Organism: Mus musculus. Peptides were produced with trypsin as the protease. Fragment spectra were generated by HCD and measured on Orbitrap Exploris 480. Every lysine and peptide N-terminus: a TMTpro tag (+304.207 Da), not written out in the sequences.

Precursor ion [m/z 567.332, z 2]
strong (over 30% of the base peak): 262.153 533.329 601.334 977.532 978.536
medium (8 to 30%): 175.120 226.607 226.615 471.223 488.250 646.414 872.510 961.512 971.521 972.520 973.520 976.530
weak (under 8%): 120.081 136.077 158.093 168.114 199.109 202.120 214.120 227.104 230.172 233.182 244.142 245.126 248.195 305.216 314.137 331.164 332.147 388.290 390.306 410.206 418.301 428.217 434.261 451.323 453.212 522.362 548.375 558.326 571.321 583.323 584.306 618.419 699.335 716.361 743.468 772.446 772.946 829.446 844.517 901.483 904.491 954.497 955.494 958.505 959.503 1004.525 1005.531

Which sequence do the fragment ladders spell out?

Precursor m/z = 567.332, charge = 2+, neutral mass = 1132.649 Da.

y fragments, read from the C-terminus, starting with one water and one proton (19.018):
y1 175.120: +156.102 = R
y2 262.153: +87.033 = S
y4 488.250: +226.097 = possibly E + P (order not shown)
y5 601.334: +113.084 = L/I
y6 716.361: +115.027 = D
Taking the last y ion from MH+ leaves 417.30 = L/I with the terminal +304.21

From the N-terminus, the b series, with one proton (1.007) as its origin:
b1 418.301: +417.294 = L/I with the terminal +304.21
b2 533.329: +115.028 = D
b3 646.414: +113.085 = L/I
b4 743.468: +97.054 = P
b5 872.510: +129.042 = E
MH+ - H2O - last b ion: 243.14 = possibly R + S (order not shown)

The matched peptide is LDIPESR, calculated mass 1132.641 Da. Caveat: nothing in these steps tells L from I.

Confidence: 99%
Ions assigned:
m/z 175.120: y_1
m/z 262.153: y_2
m/z 488.250: y_4
m/z 601.334: y_5
m/z 716.361: y_6
m/z 418.301: b_1
m/z 533.329: b_2
m/z 646.414: b_3
m/z 743.468: b_4
m/z 872.510: b_5
m/z 158.093: y_1-NH3
m/z 244.142: y_2-H2O
m/z 245.126: y_2-NH3
m/z 471.223: y_4-NH3
m/z 583.323: y_5-H2O
m/z 584.306: y_5-NH3
m/z 699.335: y_6-NH3
m/z 390.306: a_1
m/z 618.419: a_3
m/z 844.517: a_5
m/z 558.326: prec-H2O²⁺
m/z 199.109: internal PE-CO
m/z 227.104: internal PE
m/z 314.137: internal PES
m/z 305.216: tag ion